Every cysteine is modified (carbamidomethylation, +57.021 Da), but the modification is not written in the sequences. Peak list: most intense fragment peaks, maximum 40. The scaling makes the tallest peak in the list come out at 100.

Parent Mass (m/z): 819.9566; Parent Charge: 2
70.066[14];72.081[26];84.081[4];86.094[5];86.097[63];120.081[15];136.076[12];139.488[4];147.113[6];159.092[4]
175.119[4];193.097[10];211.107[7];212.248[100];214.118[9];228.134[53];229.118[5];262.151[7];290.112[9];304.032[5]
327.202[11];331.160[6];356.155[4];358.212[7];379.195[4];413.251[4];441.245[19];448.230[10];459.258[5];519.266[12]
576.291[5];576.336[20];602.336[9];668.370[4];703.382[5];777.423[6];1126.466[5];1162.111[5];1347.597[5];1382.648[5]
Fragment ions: imm(P) at 70.066, imm(V) at 72.081, imm(L/I) at 86.097, imm(W) at 159.092, y1 at 175.119, b2-NH3 at 211.107, int. NV at 214.118, b2 at 228.134, y2 at 262.151, b3 at 327.202, a4 at 413.251, b4 at 441.245, y3 at 448.230, y4 at 519.266
Proposed sequence: LNVNPEQVLLAWSR, 0.90
Elemental formula: C74H119N21O21 | Calculated monoisotopic mass: 1637.8889 Da | Matched intensity: 48% | Bonds covered: 7 of 13 | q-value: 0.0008 | Protein: Oxidoreductase (CNAG_05299, J9VS78) | Position in protein: 212-225 | Taxon: Cryptococcus neoformans | Measured neutral mass: 1637.899 Da

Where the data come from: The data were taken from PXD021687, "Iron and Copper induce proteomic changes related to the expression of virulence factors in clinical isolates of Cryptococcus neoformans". Species of origin: Cryptococcus neoformans VNI. The study asks how combined iron and copper exposure changes the cytoplasmic proteome of two clinical isolates of Cryptococcus neoformans var. grubii VNI with high and low pathogenicity. Each isolate was grown in minimal medium with or without 50 µM iron plus 500 µM copper, in four biological replicates, and the conditions were compared by label-free quantitative proteomics. Sample details: strain: clinical isolate 2807 (VNI); material: cytoplasmic protein extract of yeast cells; medium: minimal medium. Digestion of the proteins employed trypsin. The measurements were made on Q Exactive HF.